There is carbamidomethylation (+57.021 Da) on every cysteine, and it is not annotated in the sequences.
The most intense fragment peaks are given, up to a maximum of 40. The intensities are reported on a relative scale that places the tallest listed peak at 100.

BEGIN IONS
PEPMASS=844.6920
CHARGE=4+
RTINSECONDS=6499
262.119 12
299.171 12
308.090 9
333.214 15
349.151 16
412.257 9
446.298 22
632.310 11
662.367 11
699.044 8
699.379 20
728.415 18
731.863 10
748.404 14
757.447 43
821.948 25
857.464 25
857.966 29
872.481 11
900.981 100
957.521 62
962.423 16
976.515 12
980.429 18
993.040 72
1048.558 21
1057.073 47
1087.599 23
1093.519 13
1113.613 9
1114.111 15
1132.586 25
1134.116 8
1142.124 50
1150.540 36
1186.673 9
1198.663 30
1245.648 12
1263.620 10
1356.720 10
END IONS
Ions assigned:
262.12	b3
299.17	int. GLQ
333.21	y3
349.15	b4
412.26	int. LGLQ
446.30	y4
662.37	y12 2+
748.40	y14 2+
757.45	y7
821.95	y15 2+
857.46	y16 2+
857.97	y16 2+ isotope
872.48	y8
900.98	y17 2+
957.52	y18 2+
962.42	b10-H2O
980.43	b10
993.04	y19 2+
1048.56	y20-NH3 2+
1057.07	y20 2+
1087.60	y10
1093.52	b11
1113.61	y21 2+
1114.11	y21 2+ isotope
1142.12	y22 2+
1150.54	b12
1186.67	y11
1198.66	y23 2+
1263.62	b13
Proposed peptide: GGFSSTQDTVLGLQALSAFATHVSKDPVDISVK
Chance of being right: 0.99
PTMs: none
Elemental formula: C149H239N39O50
Theoretical neutral mass: 3374.7358 Da
Mass error: +0.9 ppm
Share of listed intensity explained: 84%
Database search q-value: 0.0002
Neutral mass: 3374.739 Da

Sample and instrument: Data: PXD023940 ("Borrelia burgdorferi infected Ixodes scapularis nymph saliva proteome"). Recorded for this sample: organism: Ixodes scapularis; material: saliva. Proteolytic enzyme: trypsin. The instrument in this experiment was Q Exactive.